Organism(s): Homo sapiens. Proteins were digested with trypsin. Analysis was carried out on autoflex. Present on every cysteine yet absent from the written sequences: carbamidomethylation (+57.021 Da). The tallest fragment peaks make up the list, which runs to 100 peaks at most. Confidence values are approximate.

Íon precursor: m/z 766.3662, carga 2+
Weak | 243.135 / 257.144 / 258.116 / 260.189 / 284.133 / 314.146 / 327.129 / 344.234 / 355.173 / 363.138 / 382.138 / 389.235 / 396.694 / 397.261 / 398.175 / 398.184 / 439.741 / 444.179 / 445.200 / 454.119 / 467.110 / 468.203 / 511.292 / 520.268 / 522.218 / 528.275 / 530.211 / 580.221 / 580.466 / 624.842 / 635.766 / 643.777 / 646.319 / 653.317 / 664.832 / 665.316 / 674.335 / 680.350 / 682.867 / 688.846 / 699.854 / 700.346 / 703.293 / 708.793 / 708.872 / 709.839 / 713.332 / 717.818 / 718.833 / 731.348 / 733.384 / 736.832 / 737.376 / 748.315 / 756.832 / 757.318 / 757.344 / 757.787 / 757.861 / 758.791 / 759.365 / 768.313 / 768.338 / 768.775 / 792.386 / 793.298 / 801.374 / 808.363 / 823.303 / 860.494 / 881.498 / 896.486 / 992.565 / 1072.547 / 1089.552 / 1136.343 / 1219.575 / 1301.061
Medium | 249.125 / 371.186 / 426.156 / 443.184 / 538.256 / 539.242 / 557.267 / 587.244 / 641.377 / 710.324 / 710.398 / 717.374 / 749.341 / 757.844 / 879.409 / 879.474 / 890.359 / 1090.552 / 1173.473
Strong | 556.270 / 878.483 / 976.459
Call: ANQEIPAS(ph)PFHIK
Reliability: very high
Modifications: phosphorylation on S8 | Calculated monoisotopic mass: 1530.7232 Da | Mass error: -3.5 ppm | Bond coverage: 7 of 12 | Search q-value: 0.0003 | From protein: Filamin-C (FLNC, Q14315)
Fragment annotation:
internal EI: 243.135
b3: 314.146
y3: 397.261
b4-NH3: 426.156
y8-H3PO4 2+: 439.741
b4: 443.184
a5: 528.275
b5-H2O: 538.256
b5-NH3: 539.242
b5: 556.270
y11-H3PO4 2+: 624.842
y5: 641.377
b6: 653.317
y11-H2O 2+: 664.832
y11-NH3 2+: 665.316
y6-H3PO4: 710.398
prec-H3PO4 2+: 717.374
prec-NH3 2+: 757.861
y6: 808.363
y8-H3PO4: 878.483
y7: 879.409
y8: 976.459
y9: 1089.552